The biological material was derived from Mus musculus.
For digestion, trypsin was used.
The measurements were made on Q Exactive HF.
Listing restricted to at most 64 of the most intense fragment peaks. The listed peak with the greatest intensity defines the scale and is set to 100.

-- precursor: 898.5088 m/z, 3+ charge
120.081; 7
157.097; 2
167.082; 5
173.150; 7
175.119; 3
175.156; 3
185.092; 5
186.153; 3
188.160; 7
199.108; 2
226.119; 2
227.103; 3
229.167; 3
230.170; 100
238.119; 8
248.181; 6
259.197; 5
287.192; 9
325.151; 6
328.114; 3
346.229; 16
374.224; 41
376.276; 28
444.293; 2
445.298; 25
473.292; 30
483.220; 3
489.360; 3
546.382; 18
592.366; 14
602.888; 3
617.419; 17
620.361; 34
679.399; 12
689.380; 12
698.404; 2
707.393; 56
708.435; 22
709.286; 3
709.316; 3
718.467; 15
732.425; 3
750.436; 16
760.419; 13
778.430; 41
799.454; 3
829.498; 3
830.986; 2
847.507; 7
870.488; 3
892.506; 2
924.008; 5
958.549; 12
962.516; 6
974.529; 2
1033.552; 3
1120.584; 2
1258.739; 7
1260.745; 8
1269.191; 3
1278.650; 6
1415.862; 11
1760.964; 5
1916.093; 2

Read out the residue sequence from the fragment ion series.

In neutral form, the 3+ precursor at m/z 898.5088 has a mass of 2692.505 Da.

Stepping through the y ions from the C-terminus, beginning from water plus a proton (19.018):
y1 376.276: +357.258 = K(+229.16)
y2 489.360: +113.084 = L/I
y3 546.382: +57.022 = G
y4 617.419: +71.037 = A
y5 718.467: +101.048 = T
y6 847.507: +129.040 = E
y ion 1415.862: +568.355 = residues left unassigned
y ion 1916.093: +500.231 = residues left unassigned
From: last y ion; to: whole peptide (MH+); difference: 777.42 = residues left unassigned

b ladder, read from the N-terminal end, beginning with a proton (1.007):
b1 287.192: +286.185 = G with the terminal +229.16
b2 374.224: +87.032 = S
b3 473.292: +99.068 = V
b4 620.361: +147.069 = F
b5 707.393: +87.032 = S
b6 778.430: +71.037 = A
b8 962.516: +184.086 = perhaps P + S (order unknown)
b9 1033.552: +71.036 = A
b10 1120.584: +87.032 = S
b12 1278.650: +158.066 = perhaps A + S, or G + T (order unknown)

Reading, N- to C-terminus: [TMT6plex]-GSVFSA{184.086}AS{158.066}{568.355}ETAGLK[TMT6plex] (unresolved stretches are given as masses). L is written for L/I.

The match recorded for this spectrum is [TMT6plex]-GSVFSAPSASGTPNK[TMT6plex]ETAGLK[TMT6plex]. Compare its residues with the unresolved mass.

PS accounts for the 184.086 gap (calc. 184.085).
GT accounts for the 158.066 gap (calc. 158.069).
PNK[TMT6plex] accounts for the 568.355 gap (calc. 568.354).
Whole peptide: calculated 2692.500 Da, measured 2692.505.

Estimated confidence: very high
Peak identities: 376.276 y1+ +K[TMT6plex] | 489.360 y2+ +L | 546.382 y3+ +G | 617.419 y4+ +A | 718.467 y5+ +T | 847.507 y6+ +E | 602.888 y7++ +K[TMT6plex] | 1415.862 y9+ +PN | 708.435 y9++ | 830.986 y12++ +SGT | 1916.093 y15+ +PSA | 958.549 y15++ | 287.192 b1+ +[TMT6plex]-G | 374.224 b2+ +S | 473.292 b3+ +V | 620.361 b4+ +F | 707.393 b5+ +S | 778.430 b6+ +A | 962.516 b8+ +PS | 1033.552 b9+ +A | 1120.584 b10+ +S | 1278.650 b12+ +GT | 924.008 b15++ +PNK[TMT6plex] | 829.498 y6-H2O+ | 689.380 b5-H2O+ | 760.419 b6-H2O+ | 259.197 a1+ | 346.229 a2+ | 445.298 a3+ | 592.366 a4+ | 679.399 a5+ | 750.436 a6+ | 892.506 p-H2O+++ | 157.097 internal PS-CO | 167.082 internal PS-H2O | 185.092 internal PS | 199.108 internal TP | 698.404 internal PNK[TMT6plex]E | 799.454 internal PNK[TMT6plex]ET | 870.488 internal PNK[TMT6plex]ETA | 120.081 imm. F | 230.170 cleaved tag